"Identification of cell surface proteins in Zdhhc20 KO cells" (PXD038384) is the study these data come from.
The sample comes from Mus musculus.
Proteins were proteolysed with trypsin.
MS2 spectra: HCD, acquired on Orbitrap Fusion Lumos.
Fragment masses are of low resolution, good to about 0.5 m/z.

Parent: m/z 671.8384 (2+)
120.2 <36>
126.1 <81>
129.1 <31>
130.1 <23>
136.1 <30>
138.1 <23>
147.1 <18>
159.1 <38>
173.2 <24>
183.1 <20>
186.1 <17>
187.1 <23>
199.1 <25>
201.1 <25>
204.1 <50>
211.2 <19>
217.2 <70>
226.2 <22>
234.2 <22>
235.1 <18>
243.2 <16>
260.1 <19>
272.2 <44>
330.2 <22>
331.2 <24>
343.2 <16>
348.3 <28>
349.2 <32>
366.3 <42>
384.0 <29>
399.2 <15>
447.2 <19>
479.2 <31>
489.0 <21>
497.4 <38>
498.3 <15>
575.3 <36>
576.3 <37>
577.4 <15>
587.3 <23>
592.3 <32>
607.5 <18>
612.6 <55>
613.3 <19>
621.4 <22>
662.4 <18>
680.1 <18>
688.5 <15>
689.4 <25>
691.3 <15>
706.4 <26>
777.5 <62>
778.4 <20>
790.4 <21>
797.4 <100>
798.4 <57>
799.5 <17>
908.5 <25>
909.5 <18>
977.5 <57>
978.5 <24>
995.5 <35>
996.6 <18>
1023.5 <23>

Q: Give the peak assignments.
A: y2 +ES (235.1), y3 +I (348.3), y9 (977.5), b3 +VEH (366.3), b4 +L (479.2), b5 +I (592.3), b6 +N (706.4), b7 +A (777.5), b8 +M (908.5), b9 +S (995.5), b2-H2O (211.2), b6-H2O (688.5), b6-NH3 (689.4), a2 (201.1), b7 13C (778.4), b8 13C (909.5), y9 13C (978.5), b9 13C (996.6)

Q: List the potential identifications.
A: VEHLINAMSIES
Certainty: 99%
Close rivals: n/a

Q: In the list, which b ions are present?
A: b3, b4, b5, b6, b7, b8 and b9.

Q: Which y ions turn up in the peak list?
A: y2, y3 and y9.

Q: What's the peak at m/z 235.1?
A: At m/z 235.1: y2, corresponding to the last 2 residues (ES), charge 1+.